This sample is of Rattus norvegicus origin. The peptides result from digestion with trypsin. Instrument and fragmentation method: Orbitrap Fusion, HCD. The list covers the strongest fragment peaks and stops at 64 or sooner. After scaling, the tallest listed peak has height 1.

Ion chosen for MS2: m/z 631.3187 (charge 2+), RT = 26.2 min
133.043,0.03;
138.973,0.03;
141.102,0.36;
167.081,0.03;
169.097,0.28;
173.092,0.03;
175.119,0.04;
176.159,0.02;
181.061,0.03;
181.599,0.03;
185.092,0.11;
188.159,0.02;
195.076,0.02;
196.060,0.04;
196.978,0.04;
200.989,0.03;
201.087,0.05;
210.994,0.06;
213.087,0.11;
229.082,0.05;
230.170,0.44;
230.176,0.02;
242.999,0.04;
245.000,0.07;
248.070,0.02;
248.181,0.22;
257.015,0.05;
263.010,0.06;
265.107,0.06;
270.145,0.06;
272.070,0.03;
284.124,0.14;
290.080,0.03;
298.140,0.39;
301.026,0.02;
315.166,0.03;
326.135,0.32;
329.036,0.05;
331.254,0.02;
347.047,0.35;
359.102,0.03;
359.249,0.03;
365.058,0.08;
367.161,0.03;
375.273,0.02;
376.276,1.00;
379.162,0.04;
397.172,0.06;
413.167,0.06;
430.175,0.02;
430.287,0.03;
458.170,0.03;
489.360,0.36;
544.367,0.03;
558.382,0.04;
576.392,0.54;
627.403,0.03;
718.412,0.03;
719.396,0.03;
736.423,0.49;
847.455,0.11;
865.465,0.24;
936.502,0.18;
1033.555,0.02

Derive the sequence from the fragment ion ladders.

The precursor at m/z 631.3187, charge 2+, has a neutral mass of 1260.623 Da.

In the y series, reading runs from the C-terminus and begins at water plus a proton (19.018):
y1 376.276: +357.258 = K(+229.16)
y2 489.360: +113.084 = L/I
y3 576.392: +87.032 = S
y4 736.423: +160.031 = C(+57.02)
y5 865.465: +129.042 = E
y6 936.502: +71.037 = A
y7 1033.555: +97.053 = P
Final y -> MH+: 228.08 = a gap, perhaps M + P, or N + N

Reading the b ions from the N-terminus, with a proton (1.007) as the start:
b2 229.082: +228.075 = a gap, perhaps M + P, or N + N
b3 326.135: +97.053 = P
b4 397.172: +71.037 = A

The steps fix <gap 228.075>PAEC(cam)SLK(tmt), where a mass stands for residues that they leave open. I and L are not distinguished.

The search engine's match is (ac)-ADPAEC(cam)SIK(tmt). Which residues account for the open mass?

The gap of 228.075 is (ac)-AD, calculated 228.075.
Total: 1260.622 Da calculated, 1260.623 Da from the precursor.

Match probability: 0.99
Annotation: {"133.043": "imm C(cam)", "141.102": "internal PA-CO", "169.097": "internal PA", "185.092": "internal DP-CO", "201.087": "a2", "213.087": "internal DP", "229.082": "b2", "230.170": "tag ion", "248.070": "internal C(cam)S", "272.070": "internal EC(cam)-H2O", "284.124": "internal DPA", "290.080": "internal EC(cam)", "298.140": "a3", "326.135": "b3", "359.249": "y1-NH3", "376.276": "y1", "379.162": "b4-H2O", "397.172": "b4", "413.167": "internal DPAE", "458.170": "internal PAEC(cam)", "489.360": "y2", "558.382": "y3-H2O", "576.392": "y3", "718.412": "y4-H2O", "719.396": "y4-NH3", "736.423": "y4", "847.455": "y5-H2O", "865.465": "y5", "936.502": "y6", "1033.555": "y7"}